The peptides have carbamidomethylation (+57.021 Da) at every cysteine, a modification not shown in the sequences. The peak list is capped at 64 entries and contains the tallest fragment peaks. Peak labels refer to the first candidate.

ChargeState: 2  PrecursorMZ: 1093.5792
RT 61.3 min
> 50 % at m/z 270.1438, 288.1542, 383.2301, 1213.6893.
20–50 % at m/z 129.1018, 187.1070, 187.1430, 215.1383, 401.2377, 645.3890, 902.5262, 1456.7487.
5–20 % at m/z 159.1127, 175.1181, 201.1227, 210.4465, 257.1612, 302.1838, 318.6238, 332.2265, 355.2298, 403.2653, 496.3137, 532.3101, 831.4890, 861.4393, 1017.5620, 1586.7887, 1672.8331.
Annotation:
129.1018  y1-H2O
159.1127  a2
187.1070  b2
187.1430  TI-CO internal
201.1227  VT internal
215.1383  TI internal
257.1612  AGK internal
270.1438  b3-H2O
288.1542  b3
332.2265  y3
383.2301  b4-H2O
401.2377  b4
403.2653  y4
496.3137  b5-H2O
532.3101  y5
645.3890  y6
831.4890  y8
902.5262  y9
1017.5620  y10
1456.7487  y15
1672.8331  y17
Assignment: SVTILSEGGEPVDASVIEAGKK 0.99
Elemental formula: C94H160N24O35
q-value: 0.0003
Organism: Phaeodactylum tricornutum
Order not fixed by the main ion series: S1-V2, S6-E7, G8-V12, S15-V16, G20-K22

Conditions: The sample is from Phaeodactylum tricornutum. enzyme=trypsin. Fragment spectra were generated by HCD and measured on Q Exactive HF.